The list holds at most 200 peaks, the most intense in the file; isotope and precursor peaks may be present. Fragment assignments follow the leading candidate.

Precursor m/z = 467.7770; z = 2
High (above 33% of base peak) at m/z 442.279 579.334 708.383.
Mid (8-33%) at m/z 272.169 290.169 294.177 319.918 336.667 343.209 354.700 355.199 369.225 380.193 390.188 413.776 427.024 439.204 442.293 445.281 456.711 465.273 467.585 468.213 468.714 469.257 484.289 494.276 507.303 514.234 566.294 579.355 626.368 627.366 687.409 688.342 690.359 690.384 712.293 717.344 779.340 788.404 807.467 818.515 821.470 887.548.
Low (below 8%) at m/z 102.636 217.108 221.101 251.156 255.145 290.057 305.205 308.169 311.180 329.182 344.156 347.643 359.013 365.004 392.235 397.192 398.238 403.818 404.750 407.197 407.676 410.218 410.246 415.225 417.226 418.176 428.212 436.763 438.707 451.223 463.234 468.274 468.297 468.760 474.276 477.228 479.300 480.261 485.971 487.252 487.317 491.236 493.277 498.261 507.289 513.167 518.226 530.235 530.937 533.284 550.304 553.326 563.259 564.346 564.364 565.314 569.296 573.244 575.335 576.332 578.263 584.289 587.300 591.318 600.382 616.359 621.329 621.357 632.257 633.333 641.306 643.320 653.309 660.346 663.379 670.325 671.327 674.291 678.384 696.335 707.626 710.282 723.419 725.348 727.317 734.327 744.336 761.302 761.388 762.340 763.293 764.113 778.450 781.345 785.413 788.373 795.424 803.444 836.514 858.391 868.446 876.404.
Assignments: 272.169: y_2, 343.209: y_3, 442.279: y_4, 579.334: y_5, 290.169: y_5²⁺, 708.383: y_6, 821.470: y_7, 493.277: b_4, 663.379: b_6, 255.145: y_2-NH3, 690.359: y_6-H2O, 803.444: y_7-H2O, 308.169: int(HVA), 380.193: int(LEH)
Match: LLEHVAPR (99%)
Mods: none
Theoretical neutral mass: 933.5396 Da
Cleavages seen: 6 of 7
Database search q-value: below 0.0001
Neutral mass: 933.539 Da
Residues the ladder does not order: P7-R8

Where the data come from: Sampled organism(s): Mus musculus. Protein digestion was performed with trypsin. These are CID spectra acquired on Q Exactive HF.